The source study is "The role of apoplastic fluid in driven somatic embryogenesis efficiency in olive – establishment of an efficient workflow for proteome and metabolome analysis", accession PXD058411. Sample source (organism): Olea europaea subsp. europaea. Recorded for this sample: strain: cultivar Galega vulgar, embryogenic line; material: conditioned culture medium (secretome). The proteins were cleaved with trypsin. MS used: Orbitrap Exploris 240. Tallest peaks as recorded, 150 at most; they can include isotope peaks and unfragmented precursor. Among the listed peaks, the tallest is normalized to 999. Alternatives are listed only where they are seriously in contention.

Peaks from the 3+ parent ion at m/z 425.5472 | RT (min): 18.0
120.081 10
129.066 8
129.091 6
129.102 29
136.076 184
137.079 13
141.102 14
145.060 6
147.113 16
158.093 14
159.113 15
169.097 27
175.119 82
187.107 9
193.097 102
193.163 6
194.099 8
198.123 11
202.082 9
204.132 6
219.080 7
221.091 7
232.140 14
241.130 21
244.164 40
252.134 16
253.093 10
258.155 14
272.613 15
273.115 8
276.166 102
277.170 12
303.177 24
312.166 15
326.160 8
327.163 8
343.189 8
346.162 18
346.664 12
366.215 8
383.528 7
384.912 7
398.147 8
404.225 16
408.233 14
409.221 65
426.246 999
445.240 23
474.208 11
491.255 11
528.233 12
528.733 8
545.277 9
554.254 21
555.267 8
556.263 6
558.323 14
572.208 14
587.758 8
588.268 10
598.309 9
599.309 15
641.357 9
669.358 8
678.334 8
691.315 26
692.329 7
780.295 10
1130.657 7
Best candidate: WRPSAADSTAGR - very high
Formula: C53H83N19O18
Monoisotopic mass: 1273.6163 Da
Cleavages seen: 7 of 11
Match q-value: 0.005
Species: Olea europaea
Order not shown by the fragments: W1-R2, P3-A5, A6-D7
Ion assignments:
* 175.119 = y1
* 232.140 = y2
* 303.177 = y3
* 404.225 = y4
* 491.255 = y5
* 343.189 = b2
* 598.309 = b5
* 158.093 = y1-17
* 588.268 = y6-18
* 326.160 = b2-17